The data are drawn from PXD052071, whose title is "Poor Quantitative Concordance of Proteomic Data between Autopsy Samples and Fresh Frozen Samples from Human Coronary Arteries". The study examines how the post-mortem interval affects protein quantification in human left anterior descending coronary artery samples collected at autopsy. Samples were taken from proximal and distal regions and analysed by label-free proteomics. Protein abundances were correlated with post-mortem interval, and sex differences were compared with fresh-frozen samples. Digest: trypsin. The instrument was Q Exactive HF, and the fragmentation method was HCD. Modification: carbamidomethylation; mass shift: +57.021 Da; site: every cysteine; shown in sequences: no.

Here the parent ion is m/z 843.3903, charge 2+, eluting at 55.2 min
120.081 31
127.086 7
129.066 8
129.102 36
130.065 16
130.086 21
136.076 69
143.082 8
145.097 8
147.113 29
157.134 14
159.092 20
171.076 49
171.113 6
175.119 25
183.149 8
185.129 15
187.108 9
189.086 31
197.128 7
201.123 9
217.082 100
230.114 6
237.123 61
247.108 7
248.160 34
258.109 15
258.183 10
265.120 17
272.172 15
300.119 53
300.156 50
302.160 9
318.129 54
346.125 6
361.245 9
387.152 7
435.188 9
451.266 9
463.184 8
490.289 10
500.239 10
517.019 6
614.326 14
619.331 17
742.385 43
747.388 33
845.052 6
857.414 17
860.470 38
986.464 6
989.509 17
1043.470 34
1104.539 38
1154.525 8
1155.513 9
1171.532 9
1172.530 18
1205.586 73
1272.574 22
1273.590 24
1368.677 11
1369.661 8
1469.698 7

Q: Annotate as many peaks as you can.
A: b2 (217.082), y10 (1205.586), immonium Y (136.076), int(TY-CO) (237.123), b3 (318.129), b3-H2O (300.119), y7 (860.470), y9 (1104.539), y1-H2O (129.102), y2 (248.160), y6 (747.388), a2 (189.086), y1 (147.113), y1-NH3 (130.086), y8 (989.509), int(TY) (265.120), y5 (619.331), int(QE) (258.109), y4 (490.289), y3 (361.245), b4-H2O (463.184), y12 (1469.698), int(TY-H2O) (247.108), int(QEE) (387.152), int(TDE) (346.125), int(QE-CO) (230.114)

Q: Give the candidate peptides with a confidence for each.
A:
  TDTYTDEIQEEITK (confidence 99%)

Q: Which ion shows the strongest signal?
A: m/z 217.082 represents b2, namely the first 2 residues (TD), charge 1+.

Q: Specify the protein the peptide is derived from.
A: Versican core protein (VCAN, P13611), residues 696 to 709.